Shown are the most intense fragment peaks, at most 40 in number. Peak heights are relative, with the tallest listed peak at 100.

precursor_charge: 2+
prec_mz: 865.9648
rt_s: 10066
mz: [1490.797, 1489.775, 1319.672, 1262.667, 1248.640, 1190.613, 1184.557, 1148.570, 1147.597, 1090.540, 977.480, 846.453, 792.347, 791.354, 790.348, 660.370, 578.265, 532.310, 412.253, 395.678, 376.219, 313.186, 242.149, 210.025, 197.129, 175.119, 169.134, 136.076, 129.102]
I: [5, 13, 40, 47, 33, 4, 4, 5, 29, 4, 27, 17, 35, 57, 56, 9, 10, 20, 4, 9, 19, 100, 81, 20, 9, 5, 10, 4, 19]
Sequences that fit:
  LQAVATGIMWQGVATGK (prob. 99%)
Elemental formula: C77H127N21O22S | Mass error: -2.0 ppm | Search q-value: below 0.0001 | Protein match: Choline / betaine / carnitine ABC transporter-substrate binding protein BetX (betX, Q88M34) | Residues: 64-80 | Species: Pseudomonas putida | Residues the ladder does not order: L1-Q2, G7-I8, G12-V13, A14-K17
Peak identities: 129.102 (y1-H2O); 242.149 (b2); 313.186 (b3); 376.219 (y4); 412.253 (b4); 532.310 (y6); 660.370 (y7); 846.453 (y8); 977.480 (y9); 1147.597 (y11); 1248.640 (y12); 1319.672 (y13); 1489.775 (y15)

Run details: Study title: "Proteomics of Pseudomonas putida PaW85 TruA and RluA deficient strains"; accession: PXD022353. Taxonomy: Pseudomonas putida KT2440. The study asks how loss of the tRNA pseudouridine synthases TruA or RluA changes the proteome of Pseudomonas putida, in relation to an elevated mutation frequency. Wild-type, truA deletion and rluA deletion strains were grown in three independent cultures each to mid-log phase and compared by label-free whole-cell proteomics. Conditions of this sample: strain: PaW85 (KT2440 isogenic); material: whole cells; genotype: rluA deletion; medium: M9 glucose + casamino acids; time: mid-log phase. The protein sample was treated with trypsin for digestion. Measured on LTQ Orbitrap XL.